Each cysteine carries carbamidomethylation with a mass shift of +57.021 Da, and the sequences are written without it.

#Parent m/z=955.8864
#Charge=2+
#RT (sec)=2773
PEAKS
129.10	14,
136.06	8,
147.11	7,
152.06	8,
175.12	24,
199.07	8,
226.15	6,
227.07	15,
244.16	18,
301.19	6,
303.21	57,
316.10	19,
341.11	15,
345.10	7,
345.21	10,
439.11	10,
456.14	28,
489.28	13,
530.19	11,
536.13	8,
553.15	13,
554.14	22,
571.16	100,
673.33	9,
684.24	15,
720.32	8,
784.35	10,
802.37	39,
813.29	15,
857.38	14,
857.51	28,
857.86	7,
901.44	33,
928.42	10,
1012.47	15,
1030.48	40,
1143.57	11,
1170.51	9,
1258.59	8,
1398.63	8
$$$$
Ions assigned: y1 +K at 147.11; y2 +P at 244.16; y3 +T at 345.21; y6 +MED at 720.32; y7 +H at 857.38; y8 +A at 928.42; y10 +NQ at 1170.51; y12 +DL at 1398.63; y1-18 at 129.10; y2-18 at 226.15; b3-98 at 316.10; b5-98 at 530.19
Assignment: S(+79.97)MDVDLNQAHMEDTPK
Probability: 0.99
Mods: phosphorylation on S1
Chemical formula: C74H120N21O32PS2
Mass error: -0.3 ppm
Matched intensity: 19%
Bond coverage: 8 of 15
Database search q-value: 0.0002
Protein match: Maternal embryonic leucine zipper kinase (Melk, Q61846)
Location: 497-512

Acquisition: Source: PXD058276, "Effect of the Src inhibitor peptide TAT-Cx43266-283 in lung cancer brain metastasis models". The sample is from Mus musculus. The study tests whether the Src inhibitor peptide TAT-Cx43266-283 acts against lung cancer brain metastasis, using cancer stem cells from the murine LLC lung cancer line in vitro and as intracranial implants in immunocompetent mice. Phosphoproteomics of cells or brain tumour tissue was used to find signalling pathways changed by the peptide. Sample details: extract: phosphopeptides (titanium dioxide enrichment). Digest: trypsin. MS/MS acquired on Q Exactive.